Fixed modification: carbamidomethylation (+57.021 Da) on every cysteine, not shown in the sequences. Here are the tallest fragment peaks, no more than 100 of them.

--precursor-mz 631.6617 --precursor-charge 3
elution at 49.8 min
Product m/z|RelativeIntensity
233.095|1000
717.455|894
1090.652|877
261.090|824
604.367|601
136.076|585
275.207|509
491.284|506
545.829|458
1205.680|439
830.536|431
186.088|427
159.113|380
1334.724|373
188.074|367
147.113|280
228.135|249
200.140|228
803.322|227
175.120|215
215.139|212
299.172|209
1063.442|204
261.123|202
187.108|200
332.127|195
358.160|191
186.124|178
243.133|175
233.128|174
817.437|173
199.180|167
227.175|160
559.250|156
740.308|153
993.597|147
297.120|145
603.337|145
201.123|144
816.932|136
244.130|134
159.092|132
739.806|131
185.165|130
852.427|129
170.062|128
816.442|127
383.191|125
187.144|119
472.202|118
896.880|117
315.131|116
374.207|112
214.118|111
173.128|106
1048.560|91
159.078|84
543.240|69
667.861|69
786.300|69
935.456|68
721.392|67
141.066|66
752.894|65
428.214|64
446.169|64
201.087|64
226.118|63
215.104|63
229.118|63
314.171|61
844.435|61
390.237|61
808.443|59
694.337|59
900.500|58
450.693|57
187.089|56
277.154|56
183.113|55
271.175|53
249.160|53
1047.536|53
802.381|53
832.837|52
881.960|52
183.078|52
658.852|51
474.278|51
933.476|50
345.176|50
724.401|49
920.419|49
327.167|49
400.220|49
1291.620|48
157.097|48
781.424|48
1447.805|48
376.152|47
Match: MEANLEDPYILITDKK
Probability: 0.99
Molecular formula: C84H137N19O28S | Precursor mass error: +1.7 ppm | Explained intensity: 74% | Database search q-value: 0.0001 | Order not shown by the fragments: M1-E2
Peak annotations: 147.11 = y1; 275.21 = y2; 390.24 = y3; 491.28 = y4; 604.37 = y5; 717.46 = y6; 830.54 = y7; 993.60 = y8; 1090.65 = y9; 545.83 = y9^2; 1205.68 = y10; 603.34 = y10^2; 1334.72 = y11; 667.86 = y11^2; 1447.81 = y12; 724.40 = y12^2; 781.42 = y13^2; 261.09 = b2; 332.13 = b3; 446.17 = b4; 559.25 = b5; 803.32 = b7; 1063.44 = b9; 187.11 = y3-NH3^2; 658.85 = y11-H2O^2; 808.44 = y14-NH3^2; 786.30 = b7-NH3; 233.10 = a2; 183.08 = internal-EA-H2O; 186.09 = internal-AN; 187.14 = internal-IT-CO; 199.18 = internal-IL-CO; 200.14 = internal-NL-CO; 201.09 = internal-EA; 215.14 = internal-IT; 227.18 = internal-IL; 228.14 = internal-NL; 233.13 = internal-PY-CO; 243.13 = internal-LE; 244.13 = internal-DK; 249.16 = internal-YI-CO; 261.12 = internal-PY; 277.15 = internal-YI; 297.12 = internal-EAN-H2O; 299.17 = internal-ANL; 315.13 = internal-EAN; 327.17 = internal-TDK-H2O; 345.18 = internal-TDK; 358.16 = internal-LED; 374.21 = internal-PYI; 376.15 = internal-DPY; 428.21 = internal-EANL; 472.20 = internal-NLED; 136.08 = immonium Y; 187.09 = internal-AN M+1

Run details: Proteins were cut into peptides with trypsin.